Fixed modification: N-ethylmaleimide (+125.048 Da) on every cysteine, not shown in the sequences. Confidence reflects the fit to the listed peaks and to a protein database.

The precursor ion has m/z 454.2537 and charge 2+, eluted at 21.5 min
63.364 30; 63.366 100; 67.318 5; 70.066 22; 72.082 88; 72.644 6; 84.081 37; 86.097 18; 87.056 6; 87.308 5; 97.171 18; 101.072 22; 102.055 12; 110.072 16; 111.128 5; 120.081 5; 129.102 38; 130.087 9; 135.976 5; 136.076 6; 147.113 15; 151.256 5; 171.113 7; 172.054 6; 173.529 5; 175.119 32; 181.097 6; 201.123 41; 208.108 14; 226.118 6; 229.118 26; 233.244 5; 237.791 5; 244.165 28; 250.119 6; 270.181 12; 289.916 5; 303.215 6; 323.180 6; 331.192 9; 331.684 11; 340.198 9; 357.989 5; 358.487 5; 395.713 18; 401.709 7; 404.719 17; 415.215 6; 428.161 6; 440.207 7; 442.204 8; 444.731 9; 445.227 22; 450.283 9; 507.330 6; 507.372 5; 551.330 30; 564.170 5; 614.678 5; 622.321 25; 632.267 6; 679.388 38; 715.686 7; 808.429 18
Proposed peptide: VEQTFKR [99%]
Error: +0.6 ppm; Intensity explained: 44%; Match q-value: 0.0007; From protein: Hsc70Cb, isoform G (Hsp110, M9MSL3); Position in protein: 314-320; Order taken from the database: none
Ions assigned:
175.119: y1
303.215: y2
450.283: y3
551.330: y4
679.388: y5
340.198: y5++
808.429: y6
404.719: y6++
229.118: b2
331.192: y5-H2O++
331.684: y5-NH3++
395.713: y6-H2O++
201.123: a2
72.082: V immonium
84.081: K-NH3 immonium
101.072: Q immonium
102.055: E immonium
120.081: F immonium

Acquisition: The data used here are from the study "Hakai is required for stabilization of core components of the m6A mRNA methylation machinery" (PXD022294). Sample source (organism): Drosophila melanogaster. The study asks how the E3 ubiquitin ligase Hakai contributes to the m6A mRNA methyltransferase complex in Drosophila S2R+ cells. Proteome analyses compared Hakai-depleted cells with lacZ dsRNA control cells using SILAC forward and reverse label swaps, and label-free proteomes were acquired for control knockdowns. Proteolytic enzyme: trypsin. The spectra come from Q Exactive Plus, and fragmentation was by HCD.